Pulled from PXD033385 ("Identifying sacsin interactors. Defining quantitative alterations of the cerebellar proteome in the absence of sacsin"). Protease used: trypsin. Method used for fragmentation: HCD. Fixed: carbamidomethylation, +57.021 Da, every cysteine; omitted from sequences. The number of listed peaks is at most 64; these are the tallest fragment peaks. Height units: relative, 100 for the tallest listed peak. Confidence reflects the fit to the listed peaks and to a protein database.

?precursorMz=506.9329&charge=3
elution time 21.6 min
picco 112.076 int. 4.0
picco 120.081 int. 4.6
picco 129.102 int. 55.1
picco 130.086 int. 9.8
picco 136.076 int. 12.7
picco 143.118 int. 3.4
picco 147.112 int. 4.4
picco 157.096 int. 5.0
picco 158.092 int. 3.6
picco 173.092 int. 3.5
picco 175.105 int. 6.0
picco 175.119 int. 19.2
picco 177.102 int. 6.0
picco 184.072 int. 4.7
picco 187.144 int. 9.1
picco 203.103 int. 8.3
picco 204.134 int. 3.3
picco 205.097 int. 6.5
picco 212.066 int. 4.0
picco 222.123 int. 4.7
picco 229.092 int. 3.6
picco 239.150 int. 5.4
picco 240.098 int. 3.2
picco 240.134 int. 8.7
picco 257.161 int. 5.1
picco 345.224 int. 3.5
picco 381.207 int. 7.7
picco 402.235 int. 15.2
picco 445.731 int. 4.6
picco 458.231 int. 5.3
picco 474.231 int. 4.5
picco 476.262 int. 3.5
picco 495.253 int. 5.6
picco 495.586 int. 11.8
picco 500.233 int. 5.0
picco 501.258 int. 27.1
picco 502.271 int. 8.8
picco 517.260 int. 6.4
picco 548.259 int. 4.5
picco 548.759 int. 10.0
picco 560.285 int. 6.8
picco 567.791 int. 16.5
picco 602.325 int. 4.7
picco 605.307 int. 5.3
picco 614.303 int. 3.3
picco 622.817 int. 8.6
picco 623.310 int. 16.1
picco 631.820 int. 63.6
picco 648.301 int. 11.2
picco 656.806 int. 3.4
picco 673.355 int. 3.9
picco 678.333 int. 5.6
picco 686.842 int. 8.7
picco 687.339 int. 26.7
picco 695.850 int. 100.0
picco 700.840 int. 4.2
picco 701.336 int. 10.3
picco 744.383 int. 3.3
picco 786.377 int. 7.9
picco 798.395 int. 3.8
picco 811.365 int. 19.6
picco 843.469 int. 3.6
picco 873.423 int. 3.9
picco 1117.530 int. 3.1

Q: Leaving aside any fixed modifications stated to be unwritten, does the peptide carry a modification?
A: No, there is none to report.

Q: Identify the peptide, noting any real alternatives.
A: KQQMLEREMAVR, near certain

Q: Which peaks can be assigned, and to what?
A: y(1) (175.12), y(3) (345.22), y(4) (476.26), y(5) (605.31), y(6) 2+ (381.21), y(7) 2+ (445.73), y(8) 2+ (502.27), y(9) 2+ (567.79), y(10) 2+ (631.82), y(11) 2+ (695.85), b(2) (257.16), b(10) 2+ (623.31), y(1)-NH3 (158.09), y(6)-NH3 (744.38), y(7)-NH3 (873.42), y(10)-H2O 2+ (622.82), y(11)-H2O 2+ (686.84), y(11)-NH3 2+ (687.34), b(2)-H2O (239.15), b(2)-NH3 (240.13), b(2)-H2O 2+ (120.08), b(10)-H2O 2+ (614.30), precursor-NH3 3+ (501.26)

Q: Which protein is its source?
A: Spectrin beta chain (Sptbn2, Q68FG2, Mus musculus), residues 1424 to 1435.

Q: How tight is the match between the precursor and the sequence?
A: The expected m/z is 506.9342, making the error -2.5 ppm.

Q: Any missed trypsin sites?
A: The sequence shows 2: after K1 and R7.